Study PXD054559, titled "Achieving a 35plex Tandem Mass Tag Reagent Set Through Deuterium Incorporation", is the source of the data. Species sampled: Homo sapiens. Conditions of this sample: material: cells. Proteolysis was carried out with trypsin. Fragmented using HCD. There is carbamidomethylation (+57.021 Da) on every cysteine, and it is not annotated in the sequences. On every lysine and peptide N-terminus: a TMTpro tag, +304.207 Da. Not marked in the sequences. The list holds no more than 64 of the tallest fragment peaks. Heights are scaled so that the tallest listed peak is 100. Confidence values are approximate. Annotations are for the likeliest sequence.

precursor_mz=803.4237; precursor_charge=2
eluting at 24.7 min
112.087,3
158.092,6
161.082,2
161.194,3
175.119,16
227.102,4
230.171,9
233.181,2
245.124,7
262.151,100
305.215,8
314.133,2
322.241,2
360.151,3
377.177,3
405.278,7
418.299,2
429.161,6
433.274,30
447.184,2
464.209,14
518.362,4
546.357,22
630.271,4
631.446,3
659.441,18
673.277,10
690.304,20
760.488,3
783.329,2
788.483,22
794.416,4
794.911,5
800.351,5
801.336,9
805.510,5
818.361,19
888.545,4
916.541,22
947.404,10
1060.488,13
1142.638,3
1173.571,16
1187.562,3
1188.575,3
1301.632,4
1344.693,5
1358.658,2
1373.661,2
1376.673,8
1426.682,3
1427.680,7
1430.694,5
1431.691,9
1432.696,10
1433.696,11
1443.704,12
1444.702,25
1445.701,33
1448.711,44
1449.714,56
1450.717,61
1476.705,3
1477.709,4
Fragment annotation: 175.119 is y1+ +R; 262.151 is y2+ +S; 377.177 is y3+ +D; 464.209 is y4+ +S; 690.304 is y6+ +PE; 818.361 is y7+ +Q; 947.404 is y8+ +E; 1060.488 is y9+ +L; 1173.571 is y10+ +L; 433.274 is b1+ +Q; 546.357 is b2+ +L; 659.441 is b3+ +L; 788.483 is b4+ +E; 916.541 is b5+ +Q; 1142.638 is b7+ +PE; 1344.693 is b9+ +SD; 158.092 is y1-NH3+; 245.124 is y2-NH3+; 360.151 is y3-NH3+; 447.184 is y4-NH3+; 673.277 is y6-NH3+; 800.351 is y7-H2O+; 801.336 is y7-NH3+; 405.278 is a1+; 518.362 is a2+; 631.446 is a3+; 760.488 is a4+; 888.545 is a5+; 794.416 is prec-H2O++; 794.911 is prec-NH3++; 227.102 is int. PE; 314.133 is int. PES; 429.161 is int. PESD; 112.087 is imm R-NH3; 305.215 is whole tag
Call: QLLEQPESDSR
Confidence: 0.99
Modified residues: only the fixed ones
Formula: C61[13C]7H113N17[15N]2O25
Calculated mass: 1604.8331 Da
Matched intensity: 56%
From protein: Utrophin (UTRN, P46939)
Taxon: Homo sapiens
Precursor neutral mass: 1604.833 Da
Stretches of unproven order: P6-E7